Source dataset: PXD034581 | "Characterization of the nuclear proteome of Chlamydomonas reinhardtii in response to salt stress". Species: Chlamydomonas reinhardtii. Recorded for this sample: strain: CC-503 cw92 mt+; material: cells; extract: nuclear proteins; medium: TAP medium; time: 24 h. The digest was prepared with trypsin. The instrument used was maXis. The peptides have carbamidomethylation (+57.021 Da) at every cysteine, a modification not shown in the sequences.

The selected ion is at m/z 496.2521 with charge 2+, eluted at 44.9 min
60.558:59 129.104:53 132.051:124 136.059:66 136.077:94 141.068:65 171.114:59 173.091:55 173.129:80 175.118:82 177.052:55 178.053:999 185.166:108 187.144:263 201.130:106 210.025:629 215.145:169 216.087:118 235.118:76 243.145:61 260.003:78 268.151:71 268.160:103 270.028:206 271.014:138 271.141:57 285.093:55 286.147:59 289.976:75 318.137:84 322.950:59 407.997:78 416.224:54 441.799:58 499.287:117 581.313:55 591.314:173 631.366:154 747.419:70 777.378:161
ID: TLADELSSR, very likely
Modified residues: none | Molecular formula: C40H70N12O17 | Calculated mass: 990.4982 Da | Bond coverage: 3 of 8 | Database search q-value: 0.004 | Species: Chlamydomonas reinhardtii | Measured neutral mass: 990.490 Da
Peaks accounted for:
a2	187.144
y5	591.314
y7	777.378
b3-H2O	268.160
y1	175.118